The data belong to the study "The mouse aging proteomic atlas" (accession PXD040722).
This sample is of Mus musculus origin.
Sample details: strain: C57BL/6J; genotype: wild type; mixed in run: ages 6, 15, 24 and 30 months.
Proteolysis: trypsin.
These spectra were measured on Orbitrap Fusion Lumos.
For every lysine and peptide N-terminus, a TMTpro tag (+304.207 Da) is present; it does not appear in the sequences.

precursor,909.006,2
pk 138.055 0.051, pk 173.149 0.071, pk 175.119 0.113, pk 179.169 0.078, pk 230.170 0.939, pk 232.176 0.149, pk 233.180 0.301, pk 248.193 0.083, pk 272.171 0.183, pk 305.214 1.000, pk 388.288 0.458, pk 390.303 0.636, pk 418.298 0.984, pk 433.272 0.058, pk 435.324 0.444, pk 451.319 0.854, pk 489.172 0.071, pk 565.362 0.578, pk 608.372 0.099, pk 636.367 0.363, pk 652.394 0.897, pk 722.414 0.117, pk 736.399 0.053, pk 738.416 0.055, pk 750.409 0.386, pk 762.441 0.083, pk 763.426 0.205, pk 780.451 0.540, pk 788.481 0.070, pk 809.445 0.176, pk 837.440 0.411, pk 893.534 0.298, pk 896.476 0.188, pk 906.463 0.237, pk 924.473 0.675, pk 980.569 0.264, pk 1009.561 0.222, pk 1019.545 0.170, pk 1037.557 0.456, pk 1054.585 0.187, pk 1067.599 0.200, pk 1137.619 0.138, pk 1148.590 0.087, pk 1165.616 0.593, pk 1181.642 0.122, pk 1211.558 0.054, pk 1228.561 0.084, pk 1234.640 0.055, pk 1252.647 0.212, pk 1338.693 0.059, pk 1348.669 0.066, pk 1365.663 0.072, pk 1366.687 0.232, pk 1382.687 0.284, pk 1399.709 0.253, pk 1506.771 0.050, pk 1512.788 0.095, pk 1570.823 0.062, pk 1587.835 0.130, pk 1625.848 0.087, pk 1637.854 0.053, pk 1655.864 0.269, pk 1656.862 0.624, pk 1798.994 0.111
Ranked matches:
* IW[Dioxidation]NSSLQSNK, probability 0.90
PTMs: dioxidation on W2
Monoisotopic mass: 1815.9976 Da
Explained intensity: 71%
Bond coverage: 9 of 9
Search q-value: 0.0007
Order not shown by the fragments: none
Peak assignments:
intact tag: 305.214
b1: 418.298
y3: 652.394
y1: 451.319
b5: 924.473
a1: 390.303
b7: 1165.616
y2: 565.362
y4: 780.451
b6: 1037.557
b4: 837.440
b3: 750.409
b2: 636.367
y5: 893.534
y9-NH3: 1382.687
y6: 980.569
y9: 1399.709
b5-H2O: 906.463
b9: 1366.687
a6: 1009.561
b8: 1252.647
y4-NH3: 763.426
y7: 1067.599
a5: 896.476
a4: 809.445
b6-H2O: 1019.545
a7: 1137.619
y8: 1181.642
a3: 722.414
a2: 608.372
b7-NH3: 1148.590
y4-H2O: 762.441
b9-H2O: 1348.669
a9: 1338.693
b8-H2O: 1234.640